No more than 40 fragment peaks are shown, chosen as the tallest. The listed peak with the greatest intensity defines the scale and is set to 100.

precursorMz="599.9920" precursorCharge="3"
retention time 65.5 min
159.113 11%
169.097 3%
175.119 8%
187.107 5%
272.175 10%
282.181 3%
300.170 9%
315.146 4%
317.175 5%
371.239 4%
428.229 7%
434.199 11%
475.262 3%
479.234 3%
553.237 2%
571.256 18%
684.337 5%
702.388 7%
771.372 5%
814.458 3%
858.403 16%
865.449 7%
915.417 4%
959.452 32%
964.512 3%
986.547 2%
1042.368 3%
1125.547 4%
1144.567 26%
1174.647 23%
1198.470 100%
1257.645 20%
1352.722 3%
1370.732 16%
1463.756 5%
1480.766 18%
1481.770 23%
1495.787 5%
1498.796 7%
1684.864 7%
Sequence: LWQLLK(+57.02)TSSIHSGDR
Assignment confidence: 90%
Elemental formula: C79H128N24O24 | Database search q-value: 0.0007 | Neutral mass: 1796.954 Da
Identified fragments: 175.119 y1 | 272.175 a2 | 300.170 b2 | 315.146 int(WQ) | 428.229 b3 | 434.199 y4 | 571.256 y5 | 684.337 y6 | 771.372 y7 | 858.403 y8 | 959.452 y9 | 1144.567 y10 | 1257.645 y11 | 1352.722 y12-H2O | 1370.732 y12 | 1480.766 y13-H2O | 1481.770 y13-NH3 | 1498.796 y13 | 1684.864 y14

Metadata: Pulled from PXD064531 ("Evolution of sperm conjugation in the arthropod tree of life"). Sample conditions: organism: Cuerna striata; material: spermatostyles (pooled from several males); extract: SDS-PAGE gel slice, in-gel tryptic digest; fraction: gel slice 3. The sample was digested using trypsin. Note that the instrument was Orbitrap Fusion Lumos.